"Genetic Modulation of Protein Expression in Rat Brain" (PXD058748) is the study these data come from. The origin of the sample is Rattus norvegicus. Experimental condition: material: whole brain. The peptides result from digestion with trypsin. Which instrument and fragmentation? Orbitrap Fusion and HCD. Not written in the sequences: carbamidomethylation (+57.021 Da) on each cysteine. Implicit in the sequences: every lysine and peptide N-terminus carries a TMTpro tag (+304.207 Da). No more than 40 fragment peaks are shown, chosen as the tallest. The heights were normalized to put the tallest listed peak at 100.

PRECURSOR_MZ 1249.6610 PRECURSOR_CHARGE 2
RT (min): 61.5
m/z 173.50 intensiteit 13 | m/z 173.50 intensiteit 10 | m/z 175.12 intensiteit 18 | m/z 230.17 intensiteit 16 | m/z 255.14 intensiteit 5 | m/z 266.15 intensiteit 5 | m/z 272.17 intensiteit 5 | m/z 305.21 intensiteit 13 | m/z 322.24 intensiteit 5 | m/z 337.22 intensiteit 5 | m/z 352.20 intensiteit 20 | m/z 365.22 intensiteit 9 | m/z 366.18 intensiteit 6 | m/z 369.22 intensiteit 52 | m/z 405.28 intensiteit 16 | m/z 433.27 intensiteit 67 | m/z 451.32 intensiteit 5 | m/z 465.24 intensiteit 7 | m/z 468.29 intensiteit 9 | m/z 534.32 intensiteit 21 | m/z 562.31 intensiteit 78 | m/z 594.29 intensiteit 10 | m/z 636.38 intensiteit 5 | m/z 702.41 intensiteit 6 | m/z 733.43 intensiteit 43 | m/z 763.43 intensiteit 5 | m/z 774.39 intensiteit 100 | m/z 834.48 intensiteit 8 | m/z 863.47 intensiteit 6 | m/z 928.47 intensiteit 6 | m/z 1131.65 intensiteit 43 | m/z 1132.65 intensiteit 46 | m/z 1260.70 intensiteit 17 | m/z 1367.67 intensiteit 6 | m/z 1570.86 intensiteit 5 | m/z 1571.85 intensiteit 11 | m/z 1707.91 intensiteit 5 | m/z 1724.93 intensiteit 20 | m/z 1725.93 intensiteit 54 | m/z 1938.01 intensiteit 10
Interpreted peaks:
- 175.12: y1
- 272.17: y2
- 369.22: y3
- 468.29: y4
- 636.38: y6
- 733.43: y7
- 834.48: y8
- 1131.65: y11
- 1260.70: y12
- 1570.86: y15
- 1724.93: y17
- 433.27: b1
- 562.31: b2
- 774.39: b4
- 928.47: b6
- 1367.67: b10
- 255.14: y2-NH3
- 352.20: y3-NH3
- 1707.91: y17-NH3
- 405.28: a1
- 534.32: a2
- 266.15: PPA internal
- 365.22: PPAV internal
- 366.18: PGPN internal
- 465.24: PGPNV internal
- 594.29: PGPNVE internal
- 305.21: cleaved tag
- 1132.65: y11 13C
Shortlist: {"QEPDPGPNVEPSITPPAVPPR": "secure"}
Modifications: only the fixed ones
Elemental formula: C105[13C]7H177N27[15N]2O35
Calculated monoisotopic mass: 2497.3137 Da
Mass error: -2.5 ppm
Cleavages seen: 13 of 20
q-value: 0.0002
Measured neutral mass: 2497.307 Da